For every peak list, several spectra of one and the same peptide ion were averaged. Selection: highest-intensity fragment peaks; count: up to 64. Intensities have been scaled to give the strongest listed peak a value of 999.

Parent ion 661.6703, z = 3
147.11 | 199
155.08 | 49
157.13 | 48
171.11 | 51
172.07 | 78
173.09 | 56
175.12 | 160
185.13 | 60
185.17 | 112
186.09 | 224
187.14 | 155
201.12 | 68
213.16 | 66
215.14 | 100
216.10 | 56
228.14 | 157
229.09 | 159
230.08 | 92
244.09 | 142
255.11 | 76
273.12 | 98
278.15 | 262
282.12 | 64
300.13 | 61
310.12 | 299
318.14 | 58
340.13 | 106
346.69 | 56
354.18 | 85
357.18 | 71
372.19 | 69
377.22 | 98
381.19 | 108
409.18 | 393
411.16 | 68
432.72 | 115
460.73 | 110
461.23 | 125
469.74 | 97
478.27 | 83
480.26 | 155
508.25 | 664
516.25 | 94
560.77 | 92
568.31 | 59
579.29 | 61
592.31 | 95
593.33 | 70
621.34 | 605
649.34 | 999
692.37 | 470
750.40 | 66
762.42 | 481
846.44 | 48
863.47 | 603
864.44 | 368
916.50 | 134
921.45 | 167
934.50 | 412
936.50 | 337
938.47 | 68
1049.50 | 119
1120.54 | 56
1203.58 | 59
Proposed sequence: N[Deamidated]GHVVIAGDGQATLGNTVMK (confident, 99%)
Formula: C83H139N25O29S; Monoisotopic mass: 1981.9891 Da; Share of listed intensity explained: 81%; Backbone bonds with an ion: 16 of 19; Source protein: ATP-dependent protease subunit HslV (hslV, P0A7B8); Species: Escherichia coli; Order not shown by the fragments: N1-H3, G8-D9
Peaks accounted for: y6 649.34; b5 508.25; b6 621.34; y8 863.47; y7 762.42; b7 692.37; y9 934.50; b4 409.18; b3 310.12; y2 278.15; internal GQ 186.09; y1 147.11; b10 921.45; a5 480.26; internal TL-CO 187.14; internal AGD 244.09; y9-H2O 916.50; b10++ 461.23; b11 1049.50; b9++ 432.72; internal VI-CO 185.17; a4 381.19; internal TL 215.14; y3 377.22; internal GNT 273.12; y5 592.31; b11-H2O++ 516.25; b12++ 560.77; internal GDG 230.08; y4 478.27; internal GN 172.07; internal GNT-H2O 255.11; internal IAGD 357.18; a6 593.33; internal GNTV 372.19; internal TV 201.12; internal VI 213.16; a3 282.12; internal IA 185.13; b13-H2O 1203.58; internal NT 216.10; b12 1120.54; b7++ 346.69; internal AT 173.09; internal LG 171.11; internal AT-H2O 155.08; internal IA-CO 157.13

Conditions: Species of origin: Escherichia coli. Fragmentation was done with HCD.